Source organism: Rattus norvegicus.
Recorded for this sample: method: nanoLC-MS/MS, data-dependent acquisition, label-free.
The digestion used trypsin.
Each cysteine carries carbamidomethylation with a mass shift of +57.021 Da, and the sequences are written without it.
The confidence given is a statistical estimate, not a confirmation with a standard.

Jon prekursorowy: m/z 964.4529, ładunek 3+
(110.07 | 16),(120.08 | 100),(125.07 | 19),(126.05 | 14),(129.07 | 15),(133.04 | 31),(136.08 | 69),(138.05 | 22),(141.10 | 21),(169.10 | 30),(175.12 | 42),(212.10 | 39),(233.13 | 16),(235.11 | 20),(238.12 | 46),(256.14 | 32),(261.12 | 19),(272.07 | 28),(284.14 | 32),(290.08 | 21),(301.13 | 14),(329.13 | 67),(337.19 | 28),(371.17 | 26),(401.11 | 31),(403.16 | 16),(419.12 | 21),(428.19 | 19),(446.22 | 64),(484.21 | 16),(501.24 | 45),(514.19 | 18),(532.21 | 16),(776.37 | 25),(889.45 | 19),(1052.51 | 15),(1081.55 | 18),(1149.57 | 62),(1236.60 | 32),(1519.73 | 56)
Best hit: ECELINSVPACVPWSPYLFQPNDR (0.90)
Modified residues: only the fixed ones; Calculated mass: 2890.3418 Da; Intensity explained: 78%; Bond coverage: 11 of 23; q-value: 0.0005; Organism: Rattus norvegicus; Residues the ladder does not order: E1-C2, I5-V12, P13-W14, F19-Q20, P21-D23
Peak assignments: 120.08 imm F, 133.04 imm C(cam), 136.08 imm Y, 141.10 internal PA-CO, 169.10 internal PA, 175.12 y1, 212.10 internal PN, 233.13 internal PY-CO, 256.14 internal PW-CO, 261.12 internal PY, 272.07 b2-H2O, 284.14 internal PW, 290.08 b2, 329.13 internal PAC, 371.17 internal PWS, 401.11 b3-H2O, 403.16 internal CEL, 419.12 b3, 428.19 internal VPAC, 484.21 y4-NH3, 501.24 y4, 514.19 b4-H2O, 532.21 b4, 776.37 y6, 889.45 y7, 1052.51 y8, 1149.57 y9, 1236.60 y10, 1519.73 y12